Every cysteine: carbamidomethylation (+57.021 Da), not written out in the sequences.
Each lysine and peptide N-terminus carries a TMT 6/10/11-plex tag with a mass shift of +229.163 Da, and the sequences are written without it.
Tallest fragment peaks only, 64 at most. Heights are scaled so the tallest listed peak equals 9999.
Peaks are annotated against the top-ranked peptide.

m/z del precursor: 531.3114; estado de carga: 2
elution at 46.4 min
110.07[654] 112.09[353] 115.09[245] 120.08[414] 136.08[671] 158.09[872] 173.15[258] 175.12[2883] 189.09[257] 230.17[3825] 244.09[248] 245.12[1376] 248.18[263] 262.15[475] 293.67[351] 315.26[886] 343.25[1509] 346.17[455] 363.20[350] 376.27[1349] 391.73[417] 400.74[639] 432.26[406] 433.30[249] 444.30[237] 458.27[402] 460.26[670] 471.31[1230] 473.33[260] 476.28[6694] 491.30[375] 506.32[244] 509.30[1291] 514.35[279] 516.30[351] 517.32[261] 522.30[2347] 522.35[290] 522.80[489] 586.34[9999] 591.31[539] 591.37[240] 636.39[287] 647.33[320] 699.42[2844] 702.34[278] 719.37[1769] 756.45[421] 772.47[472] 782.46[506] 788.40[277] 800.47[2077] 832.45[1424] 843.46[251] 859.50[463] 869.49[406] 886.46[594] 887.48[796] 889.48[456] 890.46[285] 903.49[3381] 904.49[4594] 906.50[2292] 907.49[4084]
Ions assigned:
175.12,y1
262.15,y2
363.20,y3
476.28,y4
591.31,y5
719.37,y6
343.25,b1
471.31,b2
586.34,b3
699.42,b4
800.47,b5
158.09,y1-NH3
245.12,y2-NH3
346.17,y3-NH3
458.27,y4-H2O
702.34,y6-NH3
782.46,b5-H2O
869.49,b6-H2O
315.26,a1
772.47,a5
522.30,prec-H2O^2
522.80,prec-NH3^2
189.09,int TS
244.09,int QD
112.09,imm(R-NH3)
230.17,tag ion
Plausible peptides:
1) LQDLTSR (0.99)
Modified residues: only the fixed ones; Calculated mass: 1060.6080 Da; Intensity explained: 59%; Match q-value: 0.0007; Protein: Hypoxia up-regulated protein 1 (HYOU1, A0ABI7ZPE1); Protein positions: 723-729

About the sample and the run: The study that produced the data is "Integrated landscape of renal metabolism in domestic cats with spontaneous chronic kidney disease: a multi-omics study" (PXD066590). Sampled organism(s): Felis catus. Sample conditions: material: kidney cortex. Enzyme used for proteolysis: trypsin. Mass spectrometer used: Orbitrap Fusion Lumos.